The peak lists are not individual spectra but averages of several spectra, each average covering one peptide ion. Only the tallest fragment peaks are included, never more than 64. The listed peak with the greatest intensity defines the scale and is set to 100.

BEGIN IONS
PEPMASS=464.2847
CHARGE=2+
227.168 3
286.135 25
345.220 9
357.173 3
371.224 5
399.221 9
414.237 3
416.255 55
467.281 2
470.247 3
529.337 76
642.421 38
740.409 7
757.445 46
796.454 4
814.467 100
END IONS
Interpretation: LGDLLAVAR
Conf.: 0.99
Modifications: none
Formula: C41H74N12O12
Calculated monoisotopic mass: 926.5549 Da
Share of listed intensity explained: 95%
Bond coverage: 6 of 8
Order not shown by the fragments: V7-R9
Interpreted peaks: LL internal 227.17 | b3+ 286.14 | y3+ 345.22 | a4+ 371.22 | b4+ 399.22 | y4+ 416.26 | y5+ 529.34 | y6+ 642.42 | y7+ 757.45 | y8-H2O+ 796.45 | y8+ 814.47

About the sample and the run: The sample was prepared from Zea mays. Tandem mass spectra were obtained by CID.